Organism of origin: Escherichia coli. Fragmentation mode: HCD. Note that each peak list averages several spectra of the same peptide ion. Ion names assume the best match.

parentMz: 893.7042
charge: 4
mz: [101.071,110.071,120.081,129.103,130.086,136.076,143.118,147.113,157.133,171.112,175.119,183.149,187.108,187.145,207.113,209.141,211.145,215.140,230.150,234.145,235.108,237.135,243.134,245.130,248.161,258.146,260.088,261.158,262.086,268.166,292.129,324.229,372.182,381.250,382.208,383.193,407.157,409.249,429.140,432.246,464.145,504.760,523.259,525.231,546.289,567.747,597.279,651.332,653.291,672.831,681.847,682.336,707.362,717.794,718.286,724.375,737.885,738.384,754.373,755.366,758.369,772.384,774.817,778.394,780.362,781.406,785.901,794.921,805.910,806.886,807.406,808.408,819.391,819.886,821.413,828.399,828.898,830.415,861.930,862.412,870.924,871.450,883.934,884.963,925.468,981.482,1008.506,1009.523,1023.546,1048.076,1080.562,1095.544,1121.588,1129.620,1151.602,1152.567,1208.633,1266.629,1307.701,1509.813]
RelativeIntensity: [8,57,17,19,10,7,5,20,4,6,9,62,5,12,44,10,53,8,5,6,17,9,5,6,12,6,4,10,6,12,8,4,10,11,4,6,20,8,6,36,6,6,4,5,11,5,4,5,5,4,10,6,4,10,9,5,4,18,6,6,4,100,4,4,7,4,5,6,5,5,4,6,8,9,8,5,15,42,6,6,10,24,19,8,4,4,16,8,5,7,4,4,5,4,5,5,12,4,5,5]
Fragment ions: 147.113 y(1) | 248.161 y(2) | 432.246 y(4) | 546.289 y(5) | 772.384 y(7) | 871.450 y(8) | 1008.506 y(9) | 504.760 y(9) 2+ | 1121.588 y(10) | 1208.633 y(11) | 1307.701 y(12) | 211.145 b(2) | 324.229 b(3) | 381.250 b(4) | 1023.546 b(10) | 738.384 b(14) 2+ | 794.921 b(15) 2+ | 129.103 y(1)-H2O | 130.086 y(1)-NH3 | 230.150 y(2)-H2O | 754.373 y(7)-H2O | 755.366 y(7)-NH3 | 1266.629 y(23)-NH3 2+ | 651.332 b(7)-NH3 | 183.149 a(2) | 143.118 LG-CO internal | 171.112 LG internal | 187.108 VS internal | 209.141 HV-CO internal | 237.135 HV internal | 268.166 PLG internal | 383.193 PLGN(deam) internal | 525.231 PENPS internal | 101.071 Imm-Q | 110.071 Imm-H | 1009.523 y(9) isotope
Best hit: LPLGN(deam)ATQVQHLSDLLN(deam)M(ox)SDVVSLHVPENPSTK (confidence 99%)
Chemical formula: C154H251N41O54S; Theoretical neutral mass: 3570.7876 Da; Share of listed intensity explained: 53%; From protein: D-3-phosphoglycerate dehydrogenase (serA, P0A9T0); Protein's organism: Escherichia coli; Order not shown by the fragments: L1-P2, N5-Q10, H11-D14, L16-V21, P27-E28, P30-S31